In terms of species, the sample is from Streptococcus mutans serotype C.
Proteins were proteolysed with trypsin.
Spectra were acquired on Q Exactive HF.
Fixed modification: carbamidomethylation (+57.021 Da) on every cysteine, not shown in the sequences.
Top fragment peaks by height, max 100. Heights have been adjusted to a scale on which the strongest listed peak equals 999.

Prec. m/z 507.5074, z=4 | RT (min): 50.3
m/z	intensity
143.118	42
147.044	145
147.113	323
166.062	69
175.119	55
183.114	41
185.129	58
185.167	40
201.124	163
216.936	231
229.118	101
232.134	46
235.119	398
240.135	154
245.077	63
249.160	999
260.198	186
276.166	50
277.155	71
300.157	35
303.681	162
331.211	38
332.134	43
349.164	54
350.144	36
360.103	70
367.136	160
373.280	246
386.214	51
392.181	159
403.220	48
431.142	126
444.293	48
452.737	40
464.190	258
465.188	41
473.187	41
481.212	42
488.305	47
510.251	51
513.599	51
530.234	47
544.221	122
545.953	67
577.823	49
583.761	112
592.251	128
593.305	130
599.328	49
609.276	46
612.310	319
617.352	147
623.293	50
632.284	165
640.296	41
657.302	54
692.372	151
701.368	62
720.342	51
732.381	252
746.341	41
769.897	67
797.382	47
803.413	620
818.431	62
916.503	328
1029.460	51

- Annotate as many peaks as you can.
  147.113 (y1), 185.129 (int(LA)), 201.124 (int(ID-CO)), 229.118 (int(ID)), 235.119 (int(PH)), 245.077 (int(DE)), 249.160 (a2), 260.198 (y2), 277.155 (b2), 300.157 (int(LAD)), 349.164 (int(PHN)), 350.144 (int(DPH)), 360.103 (int(DED)), 367.136 (int(HND)), 373.280 (y3), 392.181 (b3), 431.142 (int(ADED)), 464.190 (int(DPHN)), 473.187 (int(DEDL)), 488.305 (y4), 513.599 (y13³⁺), 545.953 (y14³⁺), 577.823 (y10-H2O²⁺), 592.251 (int(PHNDQ)), 617.352 (y5), 692.372 (y12-H2O²⁺), 701.368 (y12²⁺), 720.342 (int(PHNDQK)), 732.381 (y6), 769.897 (y13²⁺), 803.413 (y7), 818.431 (y14²⁺), 916.503 (y8)

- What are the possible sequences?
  {"YIDPHNDQKLADEDLLK": 0.99}

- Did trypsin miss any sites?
  Yes, 1; the enzyme did not cut after K9.